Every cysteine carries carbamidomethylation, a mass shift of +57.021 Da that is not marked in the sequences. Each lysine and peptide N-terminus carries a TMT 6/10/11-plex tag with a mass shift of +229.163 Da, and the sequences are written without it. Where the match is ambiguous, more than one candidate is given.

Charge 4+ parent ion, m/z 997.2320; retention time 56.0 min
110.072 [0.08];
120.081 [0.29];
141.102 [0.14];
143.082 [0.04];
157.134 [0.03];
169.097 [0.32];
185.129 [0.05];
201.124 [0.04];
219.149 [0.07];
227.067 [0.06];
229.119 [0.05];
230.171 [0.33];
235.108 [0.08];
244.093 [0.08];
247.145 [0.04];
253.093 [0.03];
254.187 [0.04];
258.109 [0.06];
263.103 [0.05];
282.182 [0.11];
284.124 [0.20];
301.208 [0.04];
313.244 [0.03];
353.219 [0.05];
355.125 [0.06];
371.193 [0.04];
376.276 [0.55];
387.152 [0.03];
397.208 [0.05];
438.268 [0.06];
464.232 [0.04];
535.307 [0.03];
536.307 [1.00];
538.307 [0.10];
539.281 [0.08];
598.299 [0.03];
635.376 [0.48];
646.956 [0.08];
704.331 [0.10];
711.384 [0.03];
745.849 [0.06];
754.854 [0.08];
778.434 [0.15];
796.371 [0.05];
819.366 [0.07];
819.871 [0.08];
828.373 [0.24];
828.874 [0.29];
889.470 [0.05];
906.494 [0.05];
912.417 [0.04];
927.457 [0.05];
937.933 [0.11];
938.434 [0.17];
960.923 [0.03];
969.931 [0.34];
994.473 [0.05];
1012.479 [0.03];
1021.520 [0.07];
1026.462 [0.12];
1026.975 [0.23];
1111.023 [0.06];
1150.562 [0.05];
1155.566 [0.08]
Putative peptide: AHCLSEVEHDTM[+15.9949]PADLPAIAADFVEDQE[+14.0157]VCK
Probability: 90%
Formula: C165[13C]8H271N41[15N]2O58S3; Calculated monoisotopic mass: 3984.8949 Da; Intensity explained: 85%; Bond coverage: 18 of 30; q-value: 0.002; Order not fixed by the main ion series: S5-E6, V7-E8, H9-D10, P13-A14, L16-V24
Marked peaks:
110.072 [0.08] [imm(H)];
120.081 [0.29] [imm(F)];
141.102 [0.14] [internal-PA-CO];
143.082 [0.04] [internal-AA];
157.134 [0.03] [internal-AI-CO];
169.097 [0.32] [internal-PA];
185.129 [0.05] [internal-AI];
201.124 [0.04] [internal-LS];
219.149 [0.07] [internal-FV-CO];
227.067 [0.06] [?];
229.119 [0.05] [internal-EV];
230.171 [0.33] [whole tag];
235.108 [0.08] [internal-DF-CO];
244.093 [0.08] [internal-DQ];
247.145 [0.04] [internal-FV];
253.093 [0.03] [internal-HD];
254.187 [0.04] [?];
258.109 [0.06] [internal-AAD];
263.103 [0.05] [internal-DF];
282.182 [0.11] [internal-LPA];
284.124 [0.20] [internal-PAD];
301.208 [0.04] [b1];
313.244 [0.03] [?];
353.219 [0.05] [internal-PAIA];
355.125 [0.06] [?];
371.193 [0.04] [internal-QE[+14.0157]V];
376.276 [0.55] [y1];
387.152 [0.03] [internal-DQE[+14.0157]];
397.208 [0.05] [internal-PADL];
438.268 [0.06] [b2];
464.232 [0.04] [b6^2];
535.307 [0.03] [?];
536.307 [1.00] [y2];
538.307 [0.10] [?];
539.281 [0.08] [internal-PAIAAD];
598.299 [0.03] [b3];
635.376 [0.48] [y3];
646.956 [0.08] [b15^3];
704.331 [0.10] [b10^2];
711.384 [0.03] [b4];
745.849 [0.06] [b11-H2O^2];
754.854 [0.08] [b11^2];
778.434 [0.15] [y4];
796.371 [0.05] [?];
819.366 [0.07] [b12-H2O^2];
819.871 [0.08] [b12-H2O^2 iso1];
828.373 [0.24] [b12^2];
828.874 [0.29] [b12^2 iso1];
889.470 [0.05] [y5-NH3];
906.494 [0.05] [y5];
912.417 [0.04] [b14^2];
927.457 [0.05] [b6];
937.933 [0.11] [?];
938.434 [0.17] [?];
960.923 [0.03] [b15-H2O^2];
969.931 [0.34] [b15^2];
994.473 [0.05] [?];
1012.479 [0.03] [?];
1021.520 [0.07] [y6];
1026.462 [0.12] [?];
1026.975 [0.23] [?];
1111.023 [0.06] [?];
1150.562 [0.05] [y7];
1155.566 [0.08] [b8]

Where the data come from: The sample analysed here came from Mus musculus. The sample: strain: C57BL/6 background; material: tibialis anterior muscle; health: mixed: healthy and Duchenne muscular dystrophy models; time: 80 weeks of age; multiplexed genotypes: wild type, mdx, mdx52 (3 mice each); fraction: IEF fraction 27. The peptides result from digestion with trypsin. MS instrument: Q Exactive | fragmentation: HCD.